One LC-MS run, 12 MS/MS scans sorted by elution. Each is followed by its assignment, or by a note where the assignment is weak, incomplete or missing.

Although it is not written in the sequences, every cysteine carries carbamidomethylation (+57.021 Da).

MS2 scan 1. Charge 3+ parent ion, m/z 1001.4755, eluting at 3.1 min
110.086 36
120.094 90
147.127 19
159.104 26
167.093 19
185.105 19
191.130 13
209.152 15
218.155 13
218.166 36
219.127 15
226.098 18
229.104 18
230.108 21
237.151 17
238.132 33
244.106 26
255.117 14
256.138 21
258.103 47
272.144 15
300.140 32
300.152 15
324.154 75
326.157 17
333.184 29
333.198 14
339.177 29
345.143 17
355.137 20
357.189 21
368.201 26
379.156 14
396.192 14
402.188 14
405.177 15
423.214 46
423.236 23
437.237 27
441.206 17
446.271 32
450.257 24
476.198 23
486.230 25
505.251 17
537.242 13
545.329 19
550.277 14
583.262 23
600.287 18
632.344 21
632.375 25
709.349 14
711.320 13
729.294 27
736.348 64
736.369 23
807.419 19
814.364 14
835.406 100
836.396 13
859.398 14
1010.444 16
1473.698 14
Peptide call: GGNAIWHVPCFAAFPSATEN[Deamidated]ELSVLDAK - weak; else GGNAIWHVPCFAAFPSATENELSVLDAK isolated at M+1 - very weak
Deamidation and a 13C precursor both add about 1 Da.
Peak annotations (first sequence): 218.155 = y(2); 333.184 = y(3); 167.093 = y(3)++; 446.271 = y(4); 545.329 = y(5); 632.375 = y(6); 229.104 = b(3); 300.140 = b(4); 736.348 = b(7); 835.406 = b(8); 396.192 = b(5)-NH3; 272.144 = a(4); 256.138 = internal PSA; 357.189 = internal PSAT; 379.156 = internal CFA; 437.237 = internal IWH; 486.230 = internal PSATE; 836.396 = b(8) isotope

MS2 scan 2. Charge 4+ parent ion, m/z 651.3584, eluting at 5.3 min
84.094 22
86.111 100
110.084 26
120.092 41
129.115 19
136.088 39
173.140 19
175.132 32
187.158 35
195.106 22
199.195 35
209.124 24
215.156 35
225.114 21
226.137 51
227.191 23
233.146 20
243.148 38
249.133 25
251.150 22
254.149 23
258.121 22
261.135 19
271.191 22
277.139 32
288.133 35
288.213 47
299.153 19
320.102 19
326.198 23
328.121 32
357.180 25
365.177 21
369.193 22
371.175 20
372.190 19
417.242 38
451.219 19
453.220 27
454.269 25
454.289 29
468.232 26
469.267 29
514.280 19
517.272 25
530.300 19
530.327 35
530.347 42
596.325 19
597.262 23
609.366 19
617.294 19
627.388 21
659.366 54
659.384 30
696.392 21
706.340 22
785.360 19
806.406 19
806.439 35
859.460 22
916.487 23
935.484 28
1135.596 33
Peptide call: LLLTGELPKNQEESLEFELELR isolated at M+2 - moderate; else LLLTGELPKN[Deamidated]QEESLEFELELR isolated at M+1 - very weak
Deamidation and a 13C precursor both add about 1 Da.
Peak annotations (first sequence): 417.242 = y(3); 209.124 = y(3)++; 530.327 = y(4); 659.366 = y(5); 806.439 = y(6); 935.484 = y(7); 468.232 = y(7)++; 1135.596 = y(9); 627.388 = b(6); 136.088 = y(2)-NH3++; 609.366 = b(6)-H2O; 129.115 = immonium R

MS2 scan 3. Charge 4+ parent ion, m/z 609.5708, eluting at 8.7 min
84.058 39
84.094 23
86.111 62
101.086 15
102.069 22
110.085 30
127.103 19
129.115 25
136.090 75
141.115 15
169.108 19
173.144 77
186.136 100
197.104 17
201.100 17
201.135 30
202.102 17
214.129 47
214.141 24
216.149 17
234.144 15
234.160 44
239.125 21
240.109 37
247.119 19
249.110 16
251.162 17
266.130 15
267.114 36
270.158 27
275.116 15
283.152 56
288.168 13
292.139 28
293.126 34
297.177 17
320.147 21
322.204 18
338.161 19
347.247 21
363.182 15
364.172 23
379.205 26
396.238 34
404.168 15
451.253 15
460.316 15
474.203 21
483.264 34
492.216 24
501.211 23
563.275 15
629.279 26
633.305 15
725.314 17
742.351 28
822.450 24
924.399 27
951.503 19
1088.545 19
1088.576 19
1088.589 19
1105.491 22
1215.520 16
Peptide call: NVSLSIKQYEAIHEAYQILSK isolated at M+1 - weak; else GVSLSIKQYEEIHEAYQILSK - very weak; else NVSLSIKQ[Deamidated]YEAIHEAYQILSK - very weak
Peak annotations (first sequence): 234.144 = y(2); 460.316 = y(4); 822.450 = y(7); 951.503 = y(8); 1088.576 = y(9); 396.238 = b(4)-H2O; 483.264 = b(5)-H2O

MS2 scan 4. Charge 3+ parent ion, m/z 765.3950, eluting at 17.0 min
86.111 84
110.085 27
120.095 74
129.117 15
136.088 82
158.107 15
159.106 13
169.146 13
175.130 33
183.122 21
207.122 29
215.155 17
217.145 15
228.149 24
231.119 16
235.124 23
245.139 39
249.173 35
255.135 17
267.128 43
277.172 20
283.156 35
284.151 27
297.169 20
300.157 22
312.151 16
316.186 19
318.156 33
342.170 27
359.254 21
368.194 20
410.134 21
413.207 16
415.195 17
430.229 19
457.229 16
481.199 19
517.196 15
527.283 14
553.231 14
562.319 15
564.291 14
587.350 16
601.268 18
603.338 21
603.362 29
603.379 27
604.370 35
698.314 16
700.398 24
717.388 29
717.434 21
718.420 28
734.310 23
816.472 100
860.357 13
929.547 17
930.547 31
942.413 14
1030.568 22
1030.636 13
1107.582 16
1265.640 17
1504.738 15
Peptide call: LNSAEDDSVVSFTLVNPFALR - strong
Formula: C102H160N26O34
Monoisotopic mass: 2293.1590 Da
Peak annotations: 359.254 = y(3); 603.362 = y(5); 717.388 = y(6); 816.472 = y(7); 929.547 = y(8); 1030.636 = y(9); 136.088 = y(2)-NH3++; 245.139 = y(4)-NH3++; 700.398 = y(6)-NH3; 368.194 = b(4)-H2O

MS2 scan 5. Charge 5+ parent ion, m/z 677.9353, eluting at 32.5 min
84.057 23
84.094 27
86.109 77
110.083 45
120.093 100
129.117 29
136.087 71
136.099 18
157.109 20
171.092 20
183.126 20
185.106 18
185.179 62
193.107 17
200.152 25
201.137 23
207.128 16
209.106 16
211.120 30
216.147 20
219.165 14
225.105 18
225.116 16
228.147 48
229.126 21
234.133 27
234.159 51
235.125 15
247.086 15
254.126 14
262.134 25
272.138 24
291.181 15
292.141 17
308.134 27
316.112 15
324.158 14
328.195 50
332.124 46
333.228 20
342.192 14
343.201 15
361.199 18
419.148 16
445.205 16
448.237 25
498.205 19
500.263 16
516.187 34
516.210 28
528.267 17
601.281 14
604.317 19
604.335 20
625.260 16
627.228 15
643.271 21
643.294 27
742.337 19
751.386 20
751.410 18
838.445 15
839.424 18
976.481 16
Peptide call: VIDMSSGYLNLNFVEPSSEDIVHSFGVDVSK isolated at M+1 - very weak; else VIDMSSGYLN[Deamidated]LNFVEPSSEDIVHSFGVDVSK - very weak; else VIDMSSGYLNLN[Deamidated]FVEPSSEDIVHSFGVDVSK - very weak
Peak annotations (first sequence): 333.228 = y(3); 448.237 = y(4); 604.335 = y(6); 751.410 = y(7); 838.445 = y(8); 328.195 = b(3); 751.386 = y(14)-NH3++; 528.267 = b(5)-H2O

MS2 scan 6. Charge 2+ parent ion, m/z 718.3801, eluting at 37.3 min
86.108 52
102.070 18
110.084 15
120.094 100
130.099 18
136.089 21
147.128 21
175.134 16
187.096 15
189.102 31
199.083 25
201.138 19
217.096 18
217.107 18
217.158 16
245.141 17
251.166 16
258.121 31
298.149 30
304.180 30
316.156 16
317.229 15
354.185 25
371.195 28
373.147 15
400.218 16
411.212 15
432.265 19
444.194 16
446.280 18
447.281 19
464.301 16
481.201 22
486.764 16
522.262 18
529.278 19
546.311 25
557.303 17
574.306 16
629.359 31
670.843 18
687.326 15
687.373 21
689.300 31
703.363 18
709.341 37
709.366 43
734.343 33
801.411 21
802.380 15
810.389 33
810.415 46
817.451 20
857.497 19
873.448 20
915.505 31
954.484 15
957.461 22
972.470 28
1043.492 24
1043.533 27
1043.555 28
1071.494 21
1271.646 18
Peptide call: DTVGFVLQEWLK isolated at M+1 - weak; else DTVGFVLQ[Deamidated]EWLK - very weak
Deamidation and a 13C precursor both add about 1 Da.
Peak annotations (first sequence): 446.280 = y(3); 703.363 = y(5); 915.505 = y(7); 316.156 = b(3); 557.303 = y(4)-H2O; 400.218 = y(6)-NH3++; 298.149 = b(3)-H2O; 972.470 = b(9)-NH3; 1271.646 = b(11)-NH3; 709.366 = precursor-NH3++

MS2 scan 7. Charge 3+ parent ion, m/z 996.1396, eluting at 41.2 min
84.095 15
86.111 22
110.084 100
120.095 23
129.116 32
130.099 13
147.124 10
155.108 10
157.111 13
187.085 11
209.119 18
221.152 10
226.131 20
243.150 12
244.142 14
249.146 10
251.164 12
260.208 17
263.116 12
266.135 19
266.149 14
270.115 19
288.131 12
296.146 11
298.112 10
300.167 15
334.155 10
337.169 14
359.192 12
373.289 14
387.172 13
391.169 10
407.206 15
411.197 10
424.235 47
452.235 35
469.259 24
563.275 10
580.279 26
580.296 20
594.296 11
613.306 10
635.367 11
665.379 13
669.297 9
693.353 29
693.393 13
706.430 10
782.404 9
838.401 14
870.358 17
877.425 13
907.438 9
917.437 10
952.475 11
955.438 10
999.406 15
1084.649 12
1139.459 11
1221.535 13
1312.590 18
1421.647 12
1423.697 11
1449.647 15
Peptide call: GVSAHQITTGEACHLEASMIEGAFDLLK isolated at M+1 - moderate
Peak annotations: 635.367 = y(5); 1423.697 = y(13); 917.437 = y(16)++; 580.279 = b(6); 693.353 = b(7); 952.475 = b(10); 1312.590 = b(13); 1449.647 = b(14); 877.425 = b(9)-H2O; 1421.647 = a(14)

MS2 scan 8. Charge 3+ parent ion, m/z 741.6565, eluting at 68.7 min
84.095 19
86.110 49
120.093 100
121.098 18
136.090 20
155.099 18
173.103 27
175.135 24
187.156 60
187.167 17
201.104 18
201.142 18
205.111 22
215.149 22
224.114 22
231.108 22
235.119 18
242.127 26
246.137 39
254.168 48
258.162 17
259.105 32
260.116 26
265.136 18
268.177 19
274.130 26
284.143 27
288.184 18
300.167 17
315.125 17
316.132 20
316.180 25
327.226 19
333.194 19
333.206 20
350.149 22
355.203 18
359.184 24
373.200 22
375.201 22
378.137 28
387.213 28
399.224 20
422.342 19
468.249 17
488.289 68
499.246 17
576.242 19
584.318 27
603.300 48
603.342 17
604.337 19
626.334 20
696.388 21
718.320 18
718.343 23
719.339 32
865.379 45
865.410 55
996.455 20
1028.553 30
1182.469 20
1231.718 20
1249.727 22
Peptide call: ATEEIYEGFADMFDDLAER isolated at M+1 - moderate; else TEEIYEEFADMFDDLAER - very weak
The evidence is split between these peptides.
Peak annotations (first sequence): 375.201 = y(3); 488.289 = y(4); 718.343 = y(6); 865.410 = y(7); 996.455 = y(8); 719.339 = y(6) isotope

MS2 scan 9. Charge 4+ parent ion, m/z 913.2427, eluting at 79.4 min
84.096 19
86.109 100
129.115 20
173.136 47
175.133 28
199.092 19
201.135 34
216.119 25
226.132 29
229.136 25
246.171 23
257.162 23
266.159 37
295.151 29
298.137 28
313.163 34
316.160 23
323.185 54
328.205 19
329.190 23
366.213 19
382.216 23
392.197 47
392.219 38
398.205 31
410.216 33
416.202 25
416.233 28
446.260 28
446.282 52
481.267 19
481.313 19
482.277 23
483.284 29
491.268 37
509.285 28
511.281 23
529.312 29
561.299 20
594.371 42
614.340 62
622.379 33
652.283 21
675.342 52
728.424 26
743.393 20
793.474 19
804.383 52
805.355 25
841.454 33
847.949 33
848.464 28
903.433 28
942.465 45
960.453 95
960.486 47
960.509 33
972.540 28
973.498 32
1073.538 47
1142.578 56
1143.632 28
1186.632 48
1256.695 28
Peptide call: SIQSLKPSMVALITGLSEVPPAGSVLIGVENDSIAR isolated at M+1 - moderate
Peak annotations: 446.282 = y(4); 561.299 = y(5); 675.342 = y(6); 804.383 = y(7); 903.433 = y(8); 960.486 = y(9); 1073.538 = y(10); 1186.632 = y(11); 847.949 = y(17)++; 329.190 = b(3); 416.202 = b(4); 529.312 = b(5); 841.454 = b(8); 972.540 = b(9); 229.136 = y(2)-NH3; 942.465 = y(9)-H2O; 398.205 = b(4)-H2O; 511.281 = b(5)-H2O; 129.115 = immonium R; 848.464 = y(17)++ isotope

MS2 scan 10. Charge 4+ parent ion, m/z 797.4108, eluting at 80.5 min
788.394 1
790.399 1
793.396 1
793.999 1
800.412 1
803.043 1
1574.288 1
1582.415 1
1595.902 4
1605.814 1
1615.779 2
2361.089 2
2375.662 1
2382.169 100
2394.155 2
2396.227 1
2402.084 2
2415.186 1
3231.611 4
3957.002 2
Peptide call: unknown

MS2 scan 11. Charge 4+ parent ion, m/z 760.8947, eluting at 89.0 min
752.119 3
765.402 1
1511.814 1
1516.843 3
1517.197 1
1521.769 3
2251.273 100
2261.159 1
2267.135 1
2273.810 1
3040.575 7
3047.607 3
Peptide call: unassigned

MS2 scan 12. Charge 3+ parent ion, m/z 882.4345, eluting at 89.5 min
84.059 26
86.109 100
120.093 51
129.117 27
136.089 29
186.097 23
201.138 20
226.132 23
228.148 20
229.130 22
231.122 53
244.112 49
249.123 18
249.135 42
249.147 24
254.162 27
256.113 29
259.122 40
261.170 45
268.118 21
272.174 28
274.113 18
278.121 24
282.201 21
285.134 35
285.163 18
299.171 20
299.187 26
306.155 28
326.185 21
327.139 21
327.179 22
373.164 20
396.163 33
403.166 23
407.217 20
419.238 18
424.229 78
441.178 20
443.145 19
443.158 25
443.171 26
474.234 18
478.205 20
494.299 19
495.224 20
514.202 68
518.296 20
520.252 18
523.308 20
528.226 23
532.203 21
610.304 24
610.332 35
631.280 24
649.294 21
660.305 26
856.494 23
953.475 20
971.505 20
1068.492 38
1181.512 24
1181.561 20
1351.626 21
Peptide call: EFN[Deamidated]SAVFTGLVQGIIDQSQSVYNK - moderate
Peak annotations: 424.229 = y(3); 523.308 = y(4); 610.332 = y(5); 953.475 = y(8); 1068.492 = y(9); 1181.561 = y(10); 649.294 = b(6); 1351.626 = b(13); 532.203 = b(5)-H2O; 631.280 = b(6)-H2O; 249.123 = a(2)

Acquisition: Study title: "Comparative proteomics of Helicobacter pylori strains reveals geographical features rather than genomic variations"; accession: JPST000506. Sample conditions: organism: Helicobacter pylori. The protease here was trypsin.